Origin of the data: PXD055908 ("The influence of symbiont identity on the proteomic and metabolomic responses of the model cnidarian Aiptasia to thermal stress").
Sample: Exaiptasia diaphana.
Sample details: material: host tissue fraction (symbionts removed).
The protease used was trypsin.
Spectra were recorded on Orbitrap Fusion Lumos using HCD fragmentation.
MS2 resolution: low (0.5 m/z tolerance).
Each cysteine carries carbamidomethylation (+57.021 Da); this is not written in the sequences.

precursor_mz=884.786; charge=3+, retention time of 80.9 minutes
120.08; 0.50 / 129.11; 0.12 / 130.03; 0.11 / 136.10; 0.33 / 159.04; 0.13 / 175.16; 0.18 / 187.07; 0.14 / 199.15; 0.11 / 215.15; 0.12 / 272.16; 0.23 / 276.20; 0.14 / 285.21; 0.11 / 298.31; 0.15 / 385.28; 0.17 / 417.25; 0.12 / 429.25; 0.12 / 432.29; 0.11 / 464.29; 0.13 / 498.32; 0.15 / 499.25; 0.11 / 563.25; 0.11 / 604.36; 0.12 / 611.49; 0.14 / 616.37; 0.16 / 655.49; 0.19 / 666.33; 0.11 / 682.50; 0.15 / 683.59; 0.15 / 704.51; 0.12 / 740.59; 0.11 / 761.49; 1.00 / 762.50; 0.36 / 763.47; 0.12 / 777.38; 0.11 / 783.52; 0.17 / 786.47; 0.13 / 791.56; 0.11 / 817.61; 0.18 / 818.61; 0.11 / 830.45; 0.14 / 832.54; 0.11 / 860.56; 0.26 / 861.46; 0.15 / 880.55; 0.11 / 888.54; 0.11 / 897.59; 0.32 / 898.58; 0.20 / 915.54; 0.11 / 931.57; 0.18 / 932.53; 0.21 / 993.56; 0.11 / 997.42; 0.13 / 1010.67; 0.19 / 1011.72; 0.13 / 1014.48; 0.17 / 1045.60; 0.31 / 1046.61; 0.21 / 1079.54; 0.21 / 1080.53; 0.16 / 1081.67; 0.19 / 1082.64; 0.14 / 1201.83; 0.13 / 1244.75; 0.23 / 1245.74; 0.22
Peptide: AASSSEEDSIM[Oxidation]NAVYALNTAILLPR (0.90)
Chemical formula: C113H186N30O41S
Matched intensity: 33%
Cleavages seen: 12 of 24
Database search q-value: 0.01
Residues the ladder does not order: A1-A13
Annotated peaks:
136.10 Imm-Y
175.16 y1
272.16 y2
385.28 y3
498.32 y4
611.49 y5
655.49 b13(2+)
682.50 y6
777.38 b8 or b15-H2O(2+)
783.52 y7
786.47 b15(2+)
880.55 y8-NH3
897.59 y8
898.58 y8 13C
1010.67 y9
1011.72 y9 13C
1081.67 y10
1082.64 y10 13C
1244.75 y11
1245.74 y11 13C